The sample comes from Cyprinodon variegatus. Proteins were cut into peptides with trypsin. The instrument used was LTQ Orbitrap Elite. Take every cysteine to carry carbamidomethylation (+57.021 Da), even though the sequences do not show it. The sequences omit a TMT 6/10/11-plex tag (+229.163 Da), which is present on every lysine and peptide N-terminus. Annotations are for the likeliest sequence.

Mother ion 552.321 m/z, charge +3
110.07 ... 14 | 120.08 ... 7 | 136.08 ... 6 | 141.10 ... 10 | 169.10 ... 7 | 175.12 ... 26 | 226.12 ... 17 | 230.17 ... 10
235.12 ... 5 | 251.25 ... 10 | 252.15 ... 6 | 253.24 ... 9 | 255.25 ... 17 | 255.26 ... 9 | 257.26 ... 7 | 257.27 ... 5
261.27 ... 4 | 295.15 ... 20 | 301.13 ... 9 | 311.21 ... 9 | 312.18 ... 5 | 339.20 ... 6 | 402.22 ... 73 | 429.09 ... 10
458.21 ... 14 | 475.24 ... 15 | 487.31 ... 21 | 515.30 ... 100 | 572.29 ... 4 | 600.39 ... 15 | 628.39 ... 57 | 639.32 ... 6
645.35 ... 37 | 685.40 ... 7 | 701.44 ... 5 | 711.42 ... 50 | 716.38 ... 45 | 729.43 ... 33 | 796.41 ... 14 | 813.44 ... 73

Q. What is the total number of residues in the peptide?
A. 13 amino acid residues.

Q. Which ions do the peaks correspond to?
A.
175.12 → y1 +R
312.18 → y2 +H
475.24 → y3 +Y
645.35 → y5 +GI
716.38 → y6 +A
813.44 → y7 +P
402.22 → b2 +GD
515.30 → b3 +L
628.39 → b4 +I
729.43 → b5 +T
295.15 → y2-NH3
458.21 → y3-NH3
796.41 → y7-NH3
711.42 → b5-H2O
487.31 → a3
600.39 → a4
701.44 → a5
141.10 → int PA-CO
169.10 → int PA
226.12 → int PAG
301.13 → int YH
339.20 → int LPAG
639.32 → int PAGIYH
110.07 → H immonium
136.08 → Y immonium
230.17 → whole tag

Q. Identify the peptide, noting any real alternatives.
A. GDLITLPAGIYHR 99%

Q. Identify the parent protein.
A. Acireductone dioxygenase (ADI1, A0A3Q2DVN2), residues 123 to 135.

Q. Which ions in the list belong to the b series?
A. b2, b3, b4 and b5.

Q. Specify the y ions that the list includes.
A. y1, y2, y3, y5, y6 and y7.